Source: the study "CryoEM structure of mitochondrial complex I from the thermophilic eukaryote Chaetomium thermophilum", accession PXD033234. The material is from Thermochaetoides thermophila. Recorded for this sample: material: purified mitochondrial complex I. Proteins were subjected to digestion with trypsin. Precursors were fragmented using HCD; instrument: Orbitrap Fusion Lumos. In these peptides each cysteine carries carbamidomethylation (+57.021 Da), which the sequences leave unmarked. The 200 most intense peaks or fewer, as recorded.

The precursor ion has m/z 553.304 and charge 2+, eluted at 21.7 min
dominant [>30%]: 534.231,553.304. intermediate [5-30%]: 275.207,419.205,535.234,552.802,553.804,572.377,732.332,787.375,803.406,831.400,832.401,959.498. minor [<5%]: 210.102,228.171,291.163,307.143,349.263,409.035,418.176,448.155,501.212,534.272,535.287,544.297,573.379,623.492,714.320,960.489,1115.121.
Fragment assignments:
275.207: y_2
572.377: y_5
419.205: b_3
534.231: b_4
732.332: b_6
831.400: b_7
959.498: b_8
307.143: b_5-H2O^2+
714.320: b_6-H2O
803.406: a_7
544.297: p-H2O^2+
553.304: p^2+
228.171: int. VK
535.234: b_4 isotope
553.804: p^2+ isotope
573.379: y_5 isotope
832.401: b_7 isotope
Assignment: RFDDPTVKK (confidence 0.99)
Chemical formula: C49H80N14O15
Monoisotopic mass: 1104.5928 Da
Matched intensity: 83%
Cleavages seen: 5 of 8
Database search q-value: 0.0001
Protein match: Ribosome-associated molecular chaperone SSB1 (SSB1, G0SCU5)
Taxon: Chaetomium thermophilum